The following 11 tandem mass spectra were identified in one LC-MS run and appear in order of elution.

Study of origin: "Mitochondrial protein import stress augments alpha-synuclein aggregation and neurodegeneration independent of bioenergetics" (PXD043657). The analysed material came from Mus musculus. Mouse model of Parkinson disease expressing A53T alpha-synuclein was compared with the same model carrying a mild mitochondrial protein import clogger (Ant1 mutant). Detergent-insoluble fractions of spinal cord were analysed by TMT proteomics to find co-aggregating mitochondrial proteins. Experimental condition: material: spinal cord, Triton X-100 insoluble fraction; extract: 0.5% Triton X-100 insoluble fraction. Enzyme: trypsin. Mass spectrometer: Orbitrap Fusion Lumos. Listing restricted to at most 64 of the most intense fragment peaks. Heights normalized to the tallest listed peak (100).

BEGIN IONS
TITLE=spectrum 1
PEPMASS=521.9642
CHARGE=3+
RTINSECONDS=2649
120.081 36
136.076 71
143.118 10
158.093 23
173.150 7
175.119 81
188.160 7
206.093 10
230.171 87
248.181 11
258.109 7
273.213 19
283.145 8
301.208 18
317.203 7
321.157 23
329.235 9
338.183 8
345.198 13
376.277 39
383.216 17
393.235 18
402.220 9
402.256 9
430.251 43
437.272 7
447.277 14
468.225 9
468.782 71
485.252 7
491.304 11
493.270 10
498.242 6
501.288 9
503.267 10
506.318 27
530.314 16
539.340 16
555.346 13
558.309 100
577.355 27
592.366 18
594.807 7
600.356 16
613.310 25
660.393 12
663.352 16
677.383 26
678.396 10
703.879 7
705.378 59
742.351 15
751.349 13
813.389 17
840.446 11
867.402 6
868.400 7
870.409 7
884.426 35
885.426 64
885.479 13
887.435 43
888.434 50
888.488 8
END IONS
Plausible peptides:
* [+229.1629]-RVSISEGDDK[+229.1629]: 90%
Backbone bonds with an ion: 3 of 9 | Residues whose order the peaks leave open: R1-E6, G7-D8
Matched peaks:
376.277: y1+
491.304: y2+
663.352: y4+
594.807: b9++
555.346: b3-NH3+
230.171: tag ion

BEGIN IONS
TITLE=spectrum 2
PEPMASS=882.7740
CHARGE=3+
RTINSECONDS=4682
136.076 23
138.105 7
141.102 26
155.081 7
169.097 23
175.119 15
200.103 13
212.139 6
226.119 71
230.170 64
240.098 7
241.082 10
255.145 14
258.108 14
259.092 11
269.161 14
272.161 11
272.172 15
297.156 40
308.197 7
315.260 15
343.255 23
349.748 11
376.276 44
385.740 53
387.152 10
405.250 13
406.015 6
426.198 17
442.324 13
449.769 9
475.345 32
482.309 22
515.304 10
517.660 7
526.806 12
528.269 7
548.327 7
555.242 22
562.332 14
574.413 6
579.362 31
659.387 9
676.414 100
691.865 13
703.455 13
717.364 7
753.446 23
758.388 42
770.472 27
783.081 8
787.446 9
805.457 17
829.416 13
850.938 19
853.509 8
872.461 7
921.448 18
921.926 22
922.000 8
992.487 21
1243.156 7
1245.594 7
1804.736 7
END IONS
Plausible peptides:
* [+229.1629]-IVRGDQPGASGDNDDDEPPPLPR: 99%
Backbone bonds with an ion: 12 of 22 | Residues whose order the peaks leave open: R3-D5, P7-G8, A9-D12, N13-D16, P20-L21
Matched peaks:
175.119: y1+
272.172: y2+
482.309: y4+
579.362: y5+
676.414: y6+
805.457: y7+
343.255: b1+
442.324: b2+
770.472: b5+
385.740: b5++
449.769: b6++
526.806: b8++
691.865: b12++
255.145: y2-NH3+
659.387: y6-NH3+
787.446: y7-H2O+
753.446: b5-NH3+
315.260: a1+
226.119: internal PGA
308.197: internal PPL
405.250: internal PPPL
230.170: tag ion

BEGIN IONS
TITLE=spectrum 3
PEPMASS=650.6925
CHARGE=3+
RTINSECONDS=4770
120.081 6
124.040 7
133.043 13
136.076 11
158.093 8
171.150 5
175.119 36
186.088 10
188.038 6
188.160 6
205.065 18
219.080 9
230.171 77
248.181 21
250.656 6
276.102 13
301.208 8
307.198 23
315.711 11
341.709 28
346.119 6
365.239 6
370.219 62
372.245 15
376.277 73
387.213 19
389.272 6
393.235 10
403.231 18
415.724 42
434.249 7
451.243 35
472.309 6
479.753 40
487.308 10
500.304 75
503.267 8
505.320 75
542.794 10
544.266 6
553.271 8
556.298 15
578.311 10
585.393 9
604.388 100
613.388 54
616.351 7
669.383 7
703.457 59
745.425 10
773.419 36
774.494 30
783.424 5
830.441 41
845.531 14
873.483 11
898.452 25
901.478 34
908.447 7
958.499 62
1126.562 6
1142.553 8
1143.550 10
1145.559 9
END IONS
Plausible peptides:
* [+229.1629]-AAQLC[+57.0215]GAGM[+15.9949]AAVVEK[+229.1629]: 99%
Backbone bonds with an ion: 14 of 14 | Residues whose order the peaks leave open: none
Matched peaks:
376.277: y1+
505.320: y2+
604.388: y3+
703.457: y4+
774.494: y5+
845.531: y6+
301.208: b1+
372.245: b2+
500.304: b3+
613.388: b4+
773.419: b5+
830.441: b6+
901.478: b7+
958.499: b8+
487.308: y2-H2O+
472.309: a3+
585.393: a4+
745.425: a5+
873.483: a7+
186.088: internal GAG
205.065: internal GM[+15.9949]
219.080: internal M[+15.9949]A
276.102: internal AGM[+15.9949]
346.119: internal C[+57.0215]GAG
133.043: immonium C(cam)
230.171: tag ion
Likely also present: [+229.1629]-YYLNDLDR (2+), giving y1+ 175.119, y3+ 403.231, b2+ 556.298, b3+ 669.383, b4+ 783.424, b5+ 898.452, y7+ 908.447, b7+ 1126.562

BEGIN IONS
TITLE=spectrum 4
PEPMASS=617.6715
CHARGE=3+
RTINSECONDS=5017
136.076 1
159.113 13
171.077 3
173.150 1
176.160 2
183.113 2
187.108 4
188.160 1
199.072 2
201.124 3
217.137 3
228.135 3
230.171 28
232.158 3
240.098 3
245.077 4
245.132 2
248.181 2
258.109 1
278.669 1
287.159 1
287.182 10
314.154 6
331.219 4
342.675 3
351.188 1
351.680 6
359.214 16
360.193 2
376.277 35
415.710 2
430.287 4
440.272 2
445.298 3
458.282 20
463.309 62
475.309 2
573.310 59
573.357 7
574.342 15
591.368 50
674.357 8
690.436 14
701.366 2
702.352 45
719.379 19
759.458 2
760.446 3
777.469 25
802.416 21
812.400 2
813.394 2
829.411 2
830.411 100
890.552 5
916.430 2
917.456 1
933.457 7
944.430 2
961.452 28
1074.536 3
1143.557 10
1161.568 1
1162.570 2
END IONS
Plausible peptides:
* [+229.1629]-EVDEQMLSVQSK[+229.1629]: 99%
Backbone bonds with an ion: 11 of 11 | Residues whose order the peaks leave open: none
Matched peaks:
376.277: y1+
463.309: y2+
232.158: y2++
591.368: y3+
690.436: y4+
777.469: y5+
890.552: y6+
359.214: b1+
458.282: b2+
573.310: b3+
702.352: b4+
830.411: b5+
961.452: b6+
1074.536: b7+
1161.568: b8+
445.298: y2-H2O+
573.357: y3-H2O+
574.342: y3-NH3+
287.182: y3-H2O++
759.458: y5-H2O+
760.446: y5-NH3+
440.272: b2-H2O+
812.400: b5-H2O+
944.430: b6-NH3+
1143.557: b8-H2O+
331.219: a1+
430.287: a2+
674.357: a4+
802.416: a5+
933.457: a6+
159.113: internal SV-CO
183.113: internal LS-H2O
187.108: internal SV
201.124: internal LS
217.137: internal ML-CO
228.135: internal VQ
240.098: internal EQ-H2O
245.077: internal DE
245.132: internal ML
258.109: internal EQ
230.171: tag ion
1162.570: b8+ isotope

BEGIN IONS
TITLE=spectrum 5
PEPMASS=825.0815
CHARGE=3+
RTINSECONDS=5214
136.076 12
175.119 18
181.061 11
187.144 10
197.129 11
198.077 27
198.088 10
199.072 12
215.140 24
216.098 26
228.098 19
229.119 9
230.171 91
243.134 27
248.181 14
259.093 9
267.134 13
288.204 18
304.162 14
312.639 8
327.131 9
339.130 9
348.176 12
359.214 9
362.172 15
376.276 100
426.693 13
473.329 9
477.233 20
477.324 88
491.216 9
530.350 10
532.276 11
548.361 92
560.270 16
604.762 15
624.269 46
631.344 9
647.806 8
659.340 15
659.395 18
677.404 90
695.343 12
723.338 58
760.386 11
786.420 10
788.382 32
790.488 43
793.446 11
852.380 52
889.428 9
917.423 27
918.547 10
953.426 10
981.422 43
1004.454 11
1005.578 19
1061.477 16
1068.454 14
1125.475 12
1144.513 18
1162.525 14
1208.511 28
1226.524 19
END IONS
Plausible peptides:
* [+229.1629]-SC[+57.0215]M[+15.9949]VEESGTLESQLEATK[+229.1629]: 99%
Backbone bonds with an ion: 15 of 17 | Residues whose order the peaks leave open: S1-C2, L10-E11
Matched peaks:
376.276: y1+
477.324: y2+
548.361: y3+
677.404: y4+
790.488: y5+
918.547: y6+
1005.578: y7+
477.233: b2+
624.269: b3+
723.338: b4+
852.380: b5+
981.422: b6+
1068.454: b7+
1125.475: b8+
1226.524: b9+
530.350: y3-H2O+
659.395: y4-H2O+
560.270: b3-CH4SO+
659.340: b4-CH4SO+
788.382: b5-CH4SO+
917.423: b6-CH4SO+
1004.454: b7-CH4SO+
1061.477: b8-CH4SO+
1162.525: b9-CH4SO+
1208.511: b9-H2O+
695.343: a4+
953.426: a6+
187.144: internal TL-CO
197.129: internal TL-H2O
198.088: internal SQ-H2O
215.140: internal TL
216.098: internal SQ
229.119: internal VE
243.134: internal LE
259.093: internal EE
230.171: tag ion

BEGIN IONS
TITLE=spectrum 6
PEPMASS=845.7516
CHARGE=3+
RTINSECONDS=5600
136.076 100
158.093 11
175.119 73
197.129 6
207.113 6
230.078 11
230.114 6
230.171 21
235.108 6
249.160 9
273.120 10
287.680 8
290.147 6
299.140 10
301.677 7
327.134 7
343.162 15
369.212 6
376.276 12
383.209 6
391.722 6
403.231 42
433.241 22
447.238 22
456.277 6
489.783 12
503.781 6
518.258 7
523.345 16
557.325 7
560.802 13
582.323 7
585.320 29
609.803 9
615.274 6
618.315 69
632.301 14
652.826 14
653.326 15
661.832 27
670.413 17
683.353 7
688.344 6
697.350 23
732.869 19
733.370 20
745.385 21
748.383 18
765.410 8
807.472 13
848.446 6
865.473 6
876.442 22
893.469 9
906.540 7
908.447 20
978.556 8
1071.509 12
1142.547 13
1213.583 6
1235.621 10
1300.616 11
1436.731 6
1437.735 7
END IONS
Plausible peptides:
* [+229.1629]-SREYQLNDSAAYYLNDLDR: 99%
Backbone bonds with an ion: 16 of 18 | Residues whose order the peaks leave open: S1-E3
Matched peaks:
175.119: y1+
290.147: y2+
403.231: y3+
518.258: y4+
632.301: y5+
745.385: y6+
908.447: y7+
1071.509: y8+
1142.547: y9+
1213.583: y10+
1300.616: y11+
301.677: b3++
765.410: b4+
383.209: b4++
893.469: b5+
447.238: b5++
503.781: b6++
560.802: b7++
1235.621: b8+
618.315: b8++
661.832: b9++
697.350: b10++
732.869: b11++
158.093: y1-NH3+
273.120: y2-NH3+
615.274: y5-NH3+
456.277: b2-NH3+
585.320: b3-NH3+
748.383: b4-NH3+
876.442: b5-NH3+
609.803: b8-NH3++
652.826: b9-H2O++
688.344: b10-H2O++
865.473: a5+
207.113: internal AY-CO
230.078: internal ND
230.114: internal SAA
235.108: internal AY
299.140: internal YY-CO
327.134: internal YY
343.162: internal LND
136.076: immonium Y
230.171: tag ion
653.326: b9-H2O++ isotope
733.370: b11++ isotope

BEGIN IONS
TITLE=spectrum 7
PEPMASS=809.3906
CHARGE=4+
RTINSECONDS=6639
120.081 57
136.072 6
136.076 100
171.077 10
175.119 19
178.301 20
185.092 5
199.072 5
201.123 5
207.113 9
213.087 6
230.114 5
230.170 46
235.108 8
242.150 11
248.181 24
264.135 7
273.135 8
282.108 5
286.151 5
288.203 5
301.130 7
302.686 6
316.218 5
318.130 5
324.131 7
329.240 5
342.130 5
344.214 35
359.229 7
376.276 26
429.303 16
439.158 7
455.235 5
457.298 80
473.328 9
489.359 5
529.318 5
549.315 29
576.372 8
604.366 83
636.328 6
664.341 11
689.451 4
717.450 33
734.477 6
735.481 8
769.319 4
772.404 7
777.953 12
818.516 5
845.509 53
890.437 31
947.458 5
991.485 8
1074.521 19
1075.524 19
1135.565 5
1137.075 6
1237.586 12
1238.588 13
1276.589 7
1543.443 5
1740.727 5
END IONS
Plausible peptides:
* [+229.1629]-NIFLQYASTEVDGEHYM[+15.9949]TPEDFVQR: 90%
Backbone bonds with an ion: 10 of 24 | Residues whose order the peaks leave open: Y6-M17, P19-E20, F22-Q24
Matched peaks:
175.119: y1+
549.315: y4+
664.341: y5+
890.437: y7+
991.485: y8+
344.214: b1+
457.298: b2+
604.366: b3+
717.450: b4+
845.509: b5+
286.151: y2-NH3+
1074.521: y9-CH4SO+
1237.586: y10-CH4SO+
316.218: a1+
429.303: a2+
576.372: a3+
689.451: a4+
207.113: internal YA-CO
235.108: internal YA
242.150: internal LQ
273.135: internal HY-CO
301.130: internal HY
318.130: internal STE
324.131: internal GEH
342.130: internal PED
439.158: internal DGEH
120.081: immonium F
136.076: immonium Y
230.170: tag ion
1075.524: y9-CH4SO+ isotope
1238.588: y10-CH4SO+ isotope

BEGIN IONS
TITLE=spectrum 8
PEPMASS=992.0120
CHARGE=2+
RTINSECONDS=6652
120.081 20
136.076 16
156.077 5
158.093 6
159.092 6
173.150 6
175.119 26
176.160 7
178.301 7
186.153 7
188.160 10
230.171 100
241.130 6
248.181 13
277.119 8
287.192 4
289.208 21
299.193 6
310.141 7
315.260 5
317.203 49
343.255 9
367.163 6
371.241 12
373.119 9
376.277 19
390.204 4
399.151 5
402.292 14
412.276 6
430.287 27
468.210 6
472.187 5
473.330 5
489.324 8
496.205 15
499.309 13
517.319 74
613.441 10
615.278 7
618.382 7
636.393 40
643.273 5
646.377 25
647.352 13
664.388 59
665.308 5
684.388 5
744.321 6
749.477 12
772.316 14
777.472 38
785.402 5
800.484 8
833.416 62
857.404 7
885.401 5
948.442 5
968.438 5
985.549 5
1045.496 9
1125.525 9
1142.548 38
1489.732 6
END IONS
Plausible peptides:
* [+229.1629]-SISFIPPDGEFELM[+15.9949]R: 90%
Backbone bonds with an ion: 6 of 14 | Residues whose order the peaks leave open: P6-M14
Matched peaks:
175.119: y1+
317.203: b1+
430.287: b2+
517.319: b3+
664.388: b4+
777.472: b5+
158.093: y1-NH3+
371.241: y3-CH4SO+
647.352: y5-CH4SO+
833.416: y7-CH4SO+
948.442: y8-CH4SO+
1045.496: y9-CH4SO+
1142.548: y10-CH4SO+
1489.732: y13-CH4SO+
412.276: b2-H2O+
499.309: b3-H2O+
646.377: b4-H2O+
289.208: a1+
402.292: a2+
489.324: a3+
636.393: a4+
749.477: a5+
310.141: internal PPD
367.163: internal PPDG
390.204: internal FEL
399.151: internal PDGE
496.205: internal PPDGE
643.273: internal PPDGEF
120.081: immonium F
230.171: tag ion

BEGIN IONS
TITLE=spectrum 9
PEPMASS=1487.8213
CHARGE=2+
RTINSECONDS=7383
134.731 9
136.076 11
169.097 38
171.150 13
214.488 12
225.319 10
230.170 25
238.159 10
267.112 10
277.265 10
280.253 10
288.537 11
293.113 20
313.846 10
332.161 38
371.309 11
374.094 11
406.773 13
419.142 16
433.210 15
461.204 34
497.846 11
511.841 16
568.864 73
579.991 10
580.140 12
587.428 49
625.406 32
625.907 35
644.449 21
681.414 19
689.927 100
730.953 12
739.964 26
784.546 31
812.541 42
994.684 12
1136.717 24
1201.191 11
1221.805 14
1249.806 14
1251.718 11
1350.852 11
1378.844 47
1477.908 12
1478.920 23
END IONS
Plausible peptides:
* [+229.1629]-K[+229.1629]GPAPLNLEVPAYEFTSDDVVVVG: 90%
Backbone bonds with an ion: 7 of 23 | Residues whose order the peaks leave open: P3-A4, P5-N7, P11-G24
Matched peaks:
587.428: b1+
644.449: b2+
812.541: b4+
1136.717: b7+
1249.806: b8+
1378.844: b9+
1477.908: b10+
784.546: a4+
1221.805: a8+
1350.852: a9+
332.161: internal PAY
419.142: internal TSDD
461.204: internal PAYE
136.076: immonium Y
230.170: tag ion

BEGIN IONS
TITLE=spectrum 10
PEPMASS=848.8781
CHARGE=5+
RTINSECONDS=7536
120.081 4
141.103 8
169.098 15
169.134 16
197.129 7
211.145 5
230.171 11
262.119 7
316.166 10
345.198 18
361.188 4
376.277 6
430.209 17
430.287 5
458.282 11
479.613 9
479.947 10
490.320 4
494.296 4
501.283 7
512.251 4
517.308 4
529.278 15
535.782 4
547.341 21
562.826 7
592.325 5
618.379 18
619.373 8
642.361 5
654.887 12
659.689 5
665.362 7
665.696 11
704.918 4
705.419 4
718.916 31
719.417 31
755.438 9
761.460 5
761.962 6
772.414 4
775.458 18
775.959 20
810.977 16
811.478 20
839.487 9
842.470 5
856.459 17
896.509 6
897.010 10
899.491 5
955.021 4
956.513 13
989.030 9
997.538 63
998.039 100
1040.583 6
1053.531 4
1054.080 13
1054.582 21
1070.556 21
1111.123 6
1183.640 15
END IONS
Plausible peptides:
* [+229.1629]-DLPLYRHIAQLAGNSDLILPVPAFNVINGGSHAGNK[+229.1629]: 99%
Backbone bonds with an ion: 25 of 35 | Residues whose order the peaks leave open: P3-R6, S15-D16, I18-V21, P22-A23, F24-V26
Matched peaks:
376.277: y1+
490.320: y2+
547.341: y3+
618.379: y4+
755.438: y5+
842.470: y6+
899.491: y7+
956.513: y8+
1070.556: y9+
535.782: y9++
1183.640: y10+
592.325: y10++
772.414: y13++
856.459: y15++
345.198: b1+
458.282: b2+
494.296: b6++
562.826: b7++
619.373: b8++
654.887: b9++
718.916: b10++
479.613: b10+++
775.458: b11++
517.308: b11+++
810.977: b12++
839.487: b13++
896.509: b14++
997.538: b16++
665.362: b16+++
1054.080: b17++
1053.531: y9-NH3+
989.030: b16-NH3++
430.287: a2+
141.103: internal PA-CO
169.098: internal PA
169.134: internal PV-CO
197.129: internal PV
211.145: internal LP
262.119: internal FN
316.166: internal PAF
361.188: internal FNV
430.209: internal PAFN
529.278: internal PAFNV
642.361: internal PAFNVI
120.081: immonium F
230.171: tag ion
479.947: b10+++ isotope
665.696: b16+++ isotope
719.417: b10++ isotope
775.959: b11++ isotope
811.478: b12++ isotope
897.010: b14++ isotope
998.039: b16++ isotope
1054.582: b17++ isotope

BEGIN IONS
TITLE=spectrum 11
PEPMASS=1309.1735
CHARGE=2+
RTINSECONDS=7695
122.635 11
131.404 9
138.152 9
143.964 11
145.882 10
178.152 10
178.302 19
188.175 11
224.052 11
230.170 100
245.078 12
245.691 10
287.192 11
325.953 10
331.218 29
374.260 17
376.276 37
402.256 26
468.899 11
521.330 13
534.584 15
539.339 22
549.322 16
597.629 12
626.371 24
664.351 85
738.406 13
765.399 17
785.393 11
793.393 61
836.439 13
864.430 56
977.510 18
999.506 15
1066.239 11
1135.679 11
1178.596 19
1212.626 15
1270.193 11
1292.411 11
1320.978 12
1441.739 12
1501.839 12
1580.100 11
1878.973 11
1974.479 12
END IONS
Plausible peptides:
* [+229.1629]-TAFDEAIAELDTLNEESYK[+229.1629]: 99%
Backbone bonds with an ion: 12 of 18 | Residues whose order the peaks leave open: E9-D11, T12-E16
Matched peaks:
376.276: y1+
539.339: y2+
626.371: y3+
1212.626: y8+
785.393: y11++
331.218: b1+
402.256: b2+
549.322: b3+
664.351: b4+
793.393: b5+
864.430: b6+
977.510: b7+
374.260: a2+
521.330: a3+
765.399: a5+
836.439: a6+
245.078: internal DE
230.170: tag ion